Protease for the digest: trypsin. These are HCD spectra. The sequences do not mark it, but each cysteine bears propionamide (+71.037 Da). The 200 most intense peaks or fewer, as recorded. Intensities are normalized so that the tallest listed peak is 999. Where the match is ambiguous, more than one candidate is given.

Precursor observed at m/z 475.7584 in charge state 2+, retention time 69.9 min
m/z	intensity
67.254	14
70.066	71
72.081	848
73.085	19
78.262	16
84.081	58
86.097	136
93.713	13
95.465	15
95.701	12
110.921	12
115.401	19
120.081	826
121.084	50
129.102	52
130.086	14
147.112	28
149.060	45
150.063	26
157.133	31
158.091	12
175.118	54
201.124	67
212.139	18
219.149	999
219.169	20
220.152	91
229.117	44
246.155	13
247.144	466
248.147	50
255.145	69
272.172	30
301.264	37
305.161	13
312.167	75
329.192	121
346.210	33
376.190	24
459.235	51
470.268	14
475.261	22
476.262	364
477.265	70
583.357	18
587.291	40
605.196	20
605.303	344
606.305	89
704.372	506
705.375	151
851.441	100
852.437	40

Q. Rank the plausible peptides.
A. VFVEFGPR [high, 99%]

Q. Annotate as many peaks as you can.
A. 219.149 (a(2)) | 72.081 (V immonium) | 120.081 (F immonium) | 704.372 (y(6)) | 247.144 (b(2)) | 605.303 (y(5)) | 705.375 (y(6)+i) | 329.192 (y(3)) | 851.441 (y(7)) | 220.152 (a(2)+i) | 606.305 (y(5)+i) | 312.167 (y(3)-NH3) | 70.066 (P immonium) | 255.145 (y(2)-NH3) | 201.124 (internal VE-CO) | 175.118 (y(1)) | 459.235 (y(4)-NH3) | 121.084 (F immonium+i) | 248.147 (b(2)+i) | 229.117 (internal VE) | 587.291 (y(5)-H2O) | 852.437 (y(7)+i) | 346.210 (b(3)) | 272.172 (y(2)) | 73.085 (V immonium+i) | 158.091 (y(1)-NH3)

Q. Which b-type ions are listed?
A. b2 and b3.